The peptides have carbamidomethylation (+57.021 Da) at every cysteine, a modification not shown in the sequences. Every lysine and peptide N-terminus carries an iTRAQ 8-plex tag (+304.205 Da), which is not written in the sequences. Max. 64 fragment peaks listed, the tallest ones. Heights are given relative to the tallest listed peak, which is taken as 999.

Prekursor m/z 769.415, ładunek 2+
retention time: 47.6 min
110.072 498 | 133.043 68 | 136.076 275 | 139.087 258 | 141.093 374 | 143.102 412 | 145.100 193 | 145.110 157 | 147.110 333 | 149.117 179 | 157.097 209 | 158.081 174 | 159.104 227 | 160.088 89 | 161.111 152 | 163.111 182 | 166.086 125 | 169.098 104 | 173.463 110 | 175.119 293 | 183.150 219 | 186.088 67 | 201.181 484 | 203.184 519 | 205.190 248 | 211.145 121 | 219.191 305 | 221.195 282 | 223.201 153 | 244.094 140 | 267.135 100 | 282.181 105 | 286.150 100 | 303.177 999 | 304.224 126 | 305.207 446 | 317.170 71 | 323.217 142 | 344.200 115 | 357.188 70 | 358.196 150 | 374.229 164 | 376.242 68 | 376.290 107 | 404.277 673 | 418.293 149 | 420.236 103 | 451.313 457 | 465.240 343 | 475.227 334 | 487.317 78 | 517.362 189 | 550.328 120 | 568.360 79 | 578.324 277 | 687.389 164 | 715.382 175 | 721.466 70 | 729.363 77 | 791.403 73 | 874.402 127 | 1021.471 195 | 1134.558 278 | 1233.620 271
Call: VIFGVQDGDQR, very high, 99%
Modifications: only the fixed ones | Molecular formula: C60[13C]7H108N19[15N]O21 | Calculated mass: 1536.8203 Da | Explained intensity: 24% | Backbone bonds with an ion: 7 of 10 | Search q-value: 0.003 | Stretches of unproven order: V5-D7, G8-D9
Annotated peaks: [(175.119, "y1 +R"), (303.177, "y2 +Q"), (475.227, "y4 +GD"), (874.402, "y8"), (1021.471, "y9 +F"), (1134.558, "y10 +I"), (404.277, "b1 +V"), (517.362, "b2 +I"), (721.466, "b4 +FG"), (286.150, "y2-NH3"), (376.290, "a1")]

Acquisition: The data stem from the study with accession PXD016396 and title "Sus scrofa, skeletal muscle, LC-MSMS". This sample is of Sus scrofa domesticus origin. Conditions of this sample: run type: fraction series; strain: Duroc x Landrace x Large White crossbred; material: longissimus dorsi skeletal muscle; multiplexed diets: control (1.31% lysine), lysine deficiency (0.83% lysine), lysine rescue, pooled reference; fraction: 14. The digestion used trypsin. Acquired on Orbitrap Fusion with HCD.